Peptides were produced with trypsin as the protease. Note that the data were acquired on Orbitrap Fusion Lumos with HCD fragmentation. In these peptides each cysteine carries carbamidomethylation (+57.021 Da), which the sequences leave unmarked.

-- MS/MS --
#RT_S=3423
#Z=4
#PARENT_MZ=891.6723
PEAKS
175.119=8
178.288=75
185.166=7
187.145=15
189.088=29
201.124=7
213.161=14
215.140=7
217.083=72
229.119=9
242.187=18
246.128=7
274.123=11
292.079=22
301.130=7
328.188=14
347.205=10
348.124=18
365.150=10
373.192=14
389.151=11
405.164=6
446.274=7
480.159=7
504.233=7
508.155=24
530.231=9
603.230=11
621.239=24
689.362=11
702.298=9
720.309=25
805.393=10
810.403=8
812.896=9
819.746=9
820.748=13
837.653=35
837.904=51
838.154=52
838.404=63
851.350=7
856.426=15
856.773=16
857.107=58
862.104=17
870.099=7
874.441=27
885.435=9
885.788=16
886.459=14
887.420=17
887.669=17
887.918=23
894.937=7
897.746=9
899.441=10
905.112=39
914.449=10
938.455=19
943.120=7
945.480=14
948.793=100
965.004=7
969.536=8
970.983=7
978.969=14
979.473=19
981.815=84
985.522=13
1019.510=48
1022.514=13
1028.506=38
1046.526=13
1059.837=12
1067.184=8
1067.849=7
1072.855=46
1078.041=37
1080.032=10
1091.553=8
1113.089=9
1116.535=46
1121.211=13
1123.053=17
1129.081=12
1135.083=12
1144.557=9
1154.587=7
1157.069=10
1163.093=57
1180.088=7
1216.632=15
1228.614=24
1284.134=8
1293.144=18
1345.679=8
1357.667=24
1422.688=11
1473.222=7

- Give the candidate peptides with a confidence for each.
  1) SEMCLVMEQMGLVVEAHHHEVATAGQNEVATR (firm, 99%)

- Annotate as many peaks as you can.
  948.793 = y26 3+; 981.815 = y27 3+; 217.083 = b2; 838.404 = y30 4+ iso3; 1163.093 = y22 2+; 838.154 = y30 4+ iso2; 837.904 = y30 4+ iso1; 1019.510 = y28 3+; 1072.855 = y29 3+; 1116.535 = y30 3+; 905.112 = y25 3+; 1028.506 = y19 2+; 1078.041 = y20 2+; 837.653 = y30 4+; 189.088 = a2; 874.441 = y8; 720.309 = b6; 1228.614 = y23 2+; 621.239 = b5; 508.155 = b4; 887.918 = parent-NH3 4+ iso2; 292.079 = MC internal; 979.473 = y18 2+ iso1; 348.124 = b3; 887.420 = parent-NH3 4+; 887.669 = parent-NH3 4+ iso1; 862.104 = y24 3+; 856.426 = y8-H2O; 1216.632 = y12; 978.969 = y18 2+; 373.192 = CLV internal; 213.161 = LV internal; 328.188 = VVE internal; 945.480 = y9; 1046.526 = y10; 689.362 = y6; 389.151 = MEQ internal; 1422.688 = y26 2+; 274.123 = CL internal; 603.230 = b5-H2O; 347.205 = y3; 914.449 = y17 2+; 229.119 = VE internal; 702.298 = b6-H2O; 1284.134 = y24-NH3 2+; 810.403 = y15 2+; 175.119 = y1; 1345.679 = y13; 246.128 = CL-CO internal; 504.233 = MCLV internal; 446.274 = y4; 1154.587 = y22-NH3 2+; 185.166 = LV-CO internal; 851.350 = b7; 201.124 = VE-CO internal; 480.159 = a4; 405.164 = MCL internal